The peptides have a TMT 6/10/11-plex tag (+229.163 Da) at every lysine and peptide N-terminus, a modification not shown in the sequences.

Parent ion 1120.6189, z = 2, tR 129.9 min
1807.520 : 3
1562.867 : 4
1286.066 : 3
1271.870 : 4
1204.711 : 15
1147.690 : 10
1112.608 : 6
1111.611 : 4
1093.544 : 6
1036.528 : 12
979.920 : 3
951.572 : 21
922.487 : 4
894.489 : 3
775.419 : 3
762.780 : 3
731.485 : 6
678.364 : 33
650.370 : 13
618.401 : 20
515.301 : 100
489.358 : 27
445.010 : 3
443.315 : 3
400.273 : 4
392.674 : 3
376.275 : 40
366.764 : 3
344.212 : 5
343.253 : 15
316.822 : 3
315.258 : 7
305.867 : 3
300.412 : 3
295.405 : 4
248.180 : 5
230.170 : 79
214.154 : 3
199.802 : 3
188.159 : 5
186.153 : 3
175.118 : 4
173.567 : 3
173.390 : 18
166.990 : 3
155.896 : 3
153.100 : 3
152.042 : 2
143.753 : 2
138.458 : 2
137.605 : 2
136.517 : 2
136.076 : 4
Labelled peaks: 376.275 [y1 +K] | 489.358 [y2 +L] | 618.401 [y3 +E] | 731.485 [y4 +L] | 951.572 [y6 +GY] | 1147.690 [y8 +PV] | 1204.711 [y9 +G] | 1562.867 [y12 +PFN] | 343.253 [b1 +L] | 400.273 [b2 +G] | 515.301 [b3 +D] | 678.364 [b4 +Y] | 775.419 [b5 +P] | 922.487 [b6 +F] | 1036.528 [b7 +N] | 1093.544 [b8 +G] | 315.258 [a1] | 650.370 [a4] | 894.489 [a6] | 1111.611 [p-H2O++] | 136.076 [immonium Y] | 230.170 [tag ion]
Potential peptides:
  LGDYPFNGPVGYLELK [99%]
Modified residues: only the fixed ones
Theoretical neutral mass: 2239.2295 Da
Precursor mass error: -2.8 ppm
Share of listed intensity explained: 78%
Backbone bonds with an ion: 13 of 15
Taxon: Drosophila melanogaster
Observed mass: 2239.223 Da
Order not shown by the fragments: P9-V10, G11-Y12

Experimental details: The sample analysed here came from Drosophila melanogaster. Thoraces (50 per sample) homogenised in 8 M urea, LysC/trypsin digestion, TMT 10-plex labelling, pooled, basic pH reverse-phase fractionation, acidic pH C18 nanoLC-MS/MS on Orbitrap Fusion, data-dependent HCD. Sample conditions: run type: fraction series; strain: w1118; material: thorax (skeletal muscle), male; mixed conditions: age 1 week and 8 weeks; fraction: 2. The proteins had been digested by trypsin. Fragment spectra were generated by HCD and measured on Orbitrap Fusion.